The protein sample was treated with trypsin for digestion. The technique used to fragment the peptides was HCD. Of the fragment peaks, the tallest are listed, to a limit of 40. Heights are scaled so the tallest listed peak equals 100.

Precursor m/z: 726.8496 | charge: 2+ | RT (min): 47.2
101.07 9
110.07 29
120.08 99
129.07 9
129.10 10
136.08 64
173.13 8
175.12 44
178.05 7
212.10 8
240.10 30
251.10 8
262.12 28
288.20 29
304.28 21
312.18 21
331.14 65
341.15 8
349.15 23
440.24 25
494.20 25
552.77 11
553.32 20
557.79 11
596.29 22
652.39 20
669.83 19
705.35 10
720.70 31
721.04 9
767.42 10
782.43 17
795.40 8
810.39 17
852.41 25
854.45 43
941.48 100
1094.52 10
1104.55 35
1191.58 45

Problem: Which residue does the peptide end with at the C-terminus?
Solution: Arginine, symbol R.

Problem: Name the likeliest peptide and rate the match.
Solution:
  [Carbamyl]-AFSYSSDVIQHR (high, 99%)

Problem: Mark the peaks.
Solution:
101.07 immonium Q
110.07 immonium H
120.08 immonium F
136.08 immonium Y
175.12 y1
251.10 internal-SY
262.12 b2
312.18 y2
331.14 b3-18
349.15 b3
440.24 y3
494.20 b4-18
552.77 y9(2+)
553.32 y4
596.29 y10(2+)
652.39 y5
669.83 y11(2+)
767.42 y6
854.45 y7
941.48 y8
1104.55 y9
1191.58 y10

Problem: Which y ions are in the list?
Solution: y1, y2, y3, y4, y5, y6, y7, y8, y9, y10 and y11.

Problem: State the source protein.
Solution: Zinc finger protein 267 (ZNF267, Q14586), residues 612 to 623.

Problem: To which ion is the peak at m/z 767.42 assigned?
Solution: m/z 767.42 is assigned as y6, that is, the last 6 residues (DVIQHR), charge 1+.

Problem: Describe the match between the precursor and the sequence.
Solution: Expected m/z 726.8469; deviation +3.6 ppm.